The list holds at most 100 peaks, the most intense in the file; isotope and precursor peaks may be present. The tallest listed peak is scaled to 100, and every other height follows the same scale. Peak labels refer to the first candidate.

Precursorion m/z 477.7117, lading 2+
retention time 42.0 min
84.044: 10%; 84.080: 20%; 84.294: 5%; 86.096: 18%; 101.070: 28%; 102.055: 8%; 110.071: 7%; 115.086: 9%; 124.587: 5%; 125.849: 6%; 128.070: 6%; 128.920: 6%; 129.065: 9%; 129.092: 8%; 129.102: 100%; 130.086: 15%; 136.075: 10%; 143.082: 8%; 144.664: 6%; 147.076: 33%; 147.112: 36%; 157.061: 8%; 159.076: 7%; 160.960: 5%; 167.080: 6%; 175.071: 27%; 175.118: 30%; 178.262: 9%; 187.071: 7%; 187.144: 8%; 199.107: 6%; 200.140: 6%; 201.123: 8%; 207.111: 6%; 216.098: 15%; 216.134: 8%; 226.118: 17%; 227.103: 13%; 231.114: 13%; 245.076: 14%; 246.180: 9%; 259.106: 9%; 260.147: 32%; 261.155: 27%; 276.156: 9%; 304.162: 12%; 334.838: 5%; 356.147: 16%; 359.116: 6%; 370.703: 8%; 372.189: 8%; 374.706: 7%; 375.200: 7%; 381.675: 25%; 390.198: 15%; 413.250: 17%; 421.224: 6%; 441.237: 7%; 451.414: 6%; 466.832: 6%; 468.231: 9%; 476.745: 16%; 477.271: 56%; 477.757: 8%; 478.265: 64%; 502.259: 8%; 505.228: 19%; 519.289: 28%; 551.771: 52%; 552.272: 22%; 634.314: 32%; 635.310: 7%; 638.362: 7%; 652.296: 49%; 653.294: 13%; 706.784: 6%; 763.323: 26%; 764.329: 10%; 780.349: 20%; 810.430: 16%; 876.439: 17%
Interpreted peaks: 147.11 is y1 +K | 261.16 is y2 +N | 390.20 is y3 +E | 505.23 is y4 +D | 652.30 is y5 +F | 780.35 is y6 +Q | 175.07 is b2 +SS | 129.10 is y1-H2O | 130.09 is y1-NH3 | 372.19 is y3-H2O | 763.32 is y6-NH3 | 381.68 is y6-H2O^2+ | 157.06 is b2-H2O | 147.08 is a2 | 359.12 is int. DEN | 84.04 is imm. E-H2O | 84.08 is imm. K-NH3 | 101.07 is imm. Q | 102.06 is imm. E | 653.29 is y5 isotope | 764.33 is y6-NH3 isotope
What it could be:
* SSQFDENK [99%]
Formula: C39H59N11O17 | Calculated mass: 953.4090 Da | Matched intensity: 39% | Order not fixed by the main ion series: none

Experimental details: The sample: organism: Saccharomyces cerevisiae. Digestion enzyme: trypsin. Precursor fragmentation: HCD.